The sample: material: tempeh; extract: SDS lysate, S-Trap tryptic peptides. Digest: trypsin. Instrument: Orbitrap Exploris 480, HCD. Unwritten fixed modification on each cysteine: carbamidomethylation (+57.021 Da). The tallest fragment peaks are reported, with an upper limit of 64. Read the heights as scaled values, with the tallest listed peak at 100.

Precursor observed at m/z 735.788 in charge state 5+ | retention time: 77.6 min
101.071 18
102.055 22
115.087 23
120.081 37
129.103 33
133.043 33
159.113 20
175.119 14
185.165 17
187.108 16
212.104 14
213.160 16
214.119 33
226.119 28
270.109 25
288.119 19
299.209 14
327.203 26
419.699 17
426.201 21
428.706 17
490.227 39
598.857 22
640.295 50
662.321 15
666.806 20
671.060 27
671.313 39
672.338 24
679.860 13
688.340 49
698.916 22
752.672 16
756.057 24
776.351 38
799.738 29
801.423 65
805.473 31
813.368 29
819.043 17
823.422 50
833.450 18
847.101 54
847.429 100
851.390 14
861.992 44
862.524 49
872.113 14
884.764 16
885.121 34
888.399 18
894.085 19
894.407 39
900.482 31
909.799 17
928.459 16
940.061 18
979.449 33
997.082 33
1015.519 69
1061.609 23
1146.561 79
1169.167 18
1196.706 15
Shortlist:
1. LPEDANPNQISCTLENGVLNVTVPKVEKKPENK (0.90)
Modifications: only the fixed ones
Monoisotopic mass: 3673.8985 Da
Bonds covered: 9 of 32
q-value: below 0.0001
Order not fixed by the main ion series: L1-N6, P7-N8, I10-L14, G17-L19, N20-V21, T22-V23, P24-K33
Peak annotations: 101.071 -> imm(Q); 102.055 -> imm(E); 129.103 -> y1-H2O; 133.043 -> imm(C(cam)); 598.857 -> y10(2+); 640.295 -> b6; 698.916 -> y12(2+); 805.473 -> y14(2+); 851.390 -> b8; 940.061 -> y17(2+); 979.449 -> b9; 997.082 -> y18(2+); 1061.609 -> y19(2+); 1196.706 -> y10